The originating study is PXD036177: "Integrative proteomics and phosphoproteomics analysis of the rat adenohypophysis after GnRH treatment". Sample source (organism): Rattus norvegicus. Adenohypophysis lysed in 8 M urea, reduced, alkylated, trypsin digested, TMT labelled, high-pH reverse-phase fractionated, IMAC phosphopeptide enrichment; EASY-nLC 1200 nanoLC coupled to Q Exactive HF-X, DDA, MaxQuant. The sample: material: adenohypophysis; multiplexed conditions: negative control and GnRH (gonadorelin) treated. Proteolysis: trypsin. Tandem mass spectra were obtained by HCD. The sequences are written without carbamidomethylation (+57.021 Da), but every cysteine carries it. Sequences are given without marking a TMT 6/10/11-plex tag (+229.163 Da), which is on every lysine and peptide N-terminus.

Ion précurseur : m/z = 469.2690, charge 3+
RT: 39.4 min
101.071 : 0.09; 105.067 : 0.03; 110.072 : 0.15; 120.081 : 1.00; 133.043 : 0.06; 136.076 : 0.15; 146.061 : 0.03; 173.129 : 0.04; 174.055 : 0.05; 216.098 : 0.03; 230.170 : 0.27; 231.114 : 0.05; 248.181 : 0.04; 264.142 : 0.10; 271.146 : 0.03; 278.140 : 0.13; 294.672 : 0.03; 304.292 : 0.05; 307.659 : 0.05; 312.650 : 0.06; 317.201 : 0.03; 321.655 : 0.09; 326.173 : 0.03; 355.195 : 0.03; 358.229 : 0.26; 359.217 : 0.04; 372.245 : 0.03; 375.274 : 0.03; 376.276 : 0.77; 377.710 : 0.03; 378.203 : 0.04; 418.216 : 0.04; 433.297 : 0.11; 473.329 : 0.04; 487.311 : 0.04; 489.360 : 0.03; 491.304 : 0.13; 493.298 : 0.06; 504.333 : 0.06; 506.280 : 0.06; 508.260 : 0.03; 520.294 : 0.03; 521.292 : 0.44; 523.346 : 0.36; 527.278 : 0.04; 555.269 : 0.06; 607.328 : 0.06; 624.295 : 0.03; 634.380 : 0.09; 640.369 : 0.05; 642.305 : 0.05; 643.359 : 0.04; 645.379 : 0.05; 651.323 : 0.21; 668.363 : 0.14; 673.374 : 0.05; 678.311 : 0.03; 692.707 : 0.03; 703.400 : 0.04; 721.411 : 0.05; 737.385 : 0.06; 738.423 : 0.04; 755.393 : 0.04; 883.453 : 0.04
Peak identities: 376.276 (y1 +K) | 523.346 (y2 +F) | 358.229 (b1 +Q) | 521.292 (b2 +Y) | 668.363 (b3 +F) | 755.393 (b4 +S) | 883.453 (b5 +Q) | 634.380 (y3-NH3) | 721.411 (y4-NH3) | 737.385 (b4-H2O) | 493.298 (a2) | 640.369 (a3) | 703.400 (p++) | 216.098 (int. SQ) | 101.071 (imm(Q)) | 120.081 (imm(F)) | 136.076 (imm(Y)) | 230.170 (intact tag)
Candidates: {"QYFSQFK": "99%"}
Modifications: only the fixed ones
Formula: C62[13C]8H102N12[15N]2O16
Theoretical neutral mass: 1404.7807 Da
Cleavages seen: 6 of 6
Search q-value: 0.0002
Species: Rattus norvegicus